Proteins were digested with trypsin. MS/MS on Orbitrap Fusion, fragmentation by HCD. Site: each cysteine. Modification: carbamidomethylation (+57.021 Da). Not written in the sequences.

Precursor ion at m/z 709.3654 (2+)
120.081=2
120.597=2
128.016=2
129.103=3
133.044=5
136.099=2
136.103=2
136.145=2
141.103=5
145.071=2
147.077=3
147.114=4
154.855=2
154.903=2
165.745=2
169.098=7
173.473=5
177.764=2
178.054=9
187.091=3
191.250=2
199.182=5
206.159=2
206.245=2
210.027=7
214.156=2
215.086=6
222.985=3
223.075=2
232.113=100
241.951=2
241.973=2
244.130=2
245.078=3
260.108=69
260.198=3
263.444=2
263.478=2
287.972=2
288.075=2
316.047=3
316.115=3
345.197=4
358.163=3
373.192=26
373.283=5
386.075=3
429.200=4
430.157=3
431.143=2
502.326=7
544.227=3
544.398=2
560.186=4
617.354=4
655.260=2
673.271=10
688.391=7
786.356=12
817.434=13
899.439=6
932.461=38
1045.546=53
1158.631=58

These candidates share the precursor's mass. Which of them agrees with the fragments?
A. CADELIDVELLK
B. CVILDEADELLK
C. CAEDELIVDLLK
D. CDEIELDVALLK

Final answer: B, CVILDEADELLK.

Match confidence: 0.99
Assigned peaks:
mz,ion
232.113,a2
260.108,b2
1158.631,y10
1045.546,y9
932.461,y8
373.192,b3
817.434,y7
502.326,y4
688.391,y6
373.283,y3
133.044,a1
345.197,a3
617.354,y5
147.114,y1
429.200,LDEA internal
358.163,LDE internal
260.198,y2
245.078,DE internal
316.115,DEA internal
129.103,y1-H2O
431.143,DEAD internal